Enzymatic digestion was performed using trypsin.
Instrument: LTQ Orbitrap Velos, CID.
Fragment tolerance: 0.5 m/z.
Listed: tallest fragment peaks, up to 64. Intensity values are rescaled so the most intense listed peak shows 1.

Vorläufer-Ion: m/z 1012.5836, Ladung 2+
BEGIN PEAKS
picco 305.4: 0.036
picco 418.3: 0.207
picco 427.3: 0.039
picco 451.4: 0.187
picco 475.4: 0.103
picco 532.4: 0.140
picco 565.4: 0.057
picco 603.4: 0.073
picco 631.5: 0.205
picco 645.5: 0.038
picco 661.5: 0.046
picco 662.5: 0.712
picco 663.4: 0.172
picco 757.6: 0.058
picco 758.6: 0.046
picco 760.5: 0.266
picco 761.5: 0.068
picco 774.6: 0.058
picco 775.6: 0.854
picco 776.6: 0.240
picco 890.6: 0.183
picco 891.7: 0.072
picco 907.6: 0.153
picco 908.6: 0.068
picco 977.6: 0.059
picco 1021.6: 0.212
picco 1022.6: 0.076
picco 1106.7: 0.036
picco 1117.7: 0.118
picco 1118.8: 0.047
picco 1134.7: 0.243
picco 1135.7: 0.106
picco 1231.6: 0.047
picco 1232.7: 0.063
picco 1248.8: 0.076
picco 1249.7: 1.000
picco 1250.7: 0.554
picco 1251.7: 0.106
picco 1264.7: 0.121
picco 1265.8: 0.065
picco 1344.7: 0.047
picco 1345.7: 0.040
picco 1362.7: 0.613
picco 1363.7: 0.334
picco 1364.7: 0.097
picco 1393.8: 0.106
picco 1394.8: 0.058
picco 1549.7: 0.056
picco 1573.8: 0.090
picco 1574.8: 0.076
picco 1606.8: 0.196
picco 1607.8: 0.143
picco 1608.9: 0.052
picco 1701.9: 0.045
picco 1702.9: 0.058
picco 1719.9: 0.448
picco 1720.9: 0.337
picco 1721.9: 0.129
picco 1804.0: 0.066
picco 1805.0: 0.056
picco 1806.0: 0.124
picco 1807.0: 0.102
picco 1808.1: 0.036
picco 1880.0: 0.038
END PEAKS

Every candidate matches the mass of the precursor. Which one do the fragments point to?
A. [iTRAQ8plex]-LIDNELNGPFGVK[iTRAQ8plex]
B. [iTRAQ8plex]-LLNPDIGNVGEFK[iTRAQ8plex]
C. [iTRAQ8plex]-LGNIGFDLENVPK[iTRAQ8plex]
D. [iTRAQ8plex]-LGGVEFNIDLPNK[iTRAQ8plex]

(D)

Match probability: 99%
Ions assigned:
451.4 y1+
565.4 y2+
662.5 y3+
890.6 y5+
1117.7 y7+
1264.7 y8+
1393.8 y9+
1606.8 y12+
418.3 b1+
475.4 b2+
532.4 b3+
631.5 b4+
760.5 b5+
907.6 b6+
1021.6 b7+
1134.7 b8+
1249.7 b9+
1362.7 b10+
1573.8 b12+
645.5 y3-NH3+
757.6 y4-H2O+
1231.6 b9-H2O+
1232.7 b9-NH3+
1344.7 b10-H2O+
603.4 a4+
1106.7 a8+
775.6 y4+ or y11++
663.4 y3+ iso1
761.5 b5+ iso1
891.7 y5+ iso1
908.6 b6+ iso1
1022.6 b7+ iso1
1118.8 y7+ iso1
1135.7 b8+ iso1
1250.7 b9+ iso1
1265.8 y8+ iso1
1363.7 b10+ iso1
1394.8 y9+ iso1
1574.8 b12+ iso1
1607.8 y12+ iso1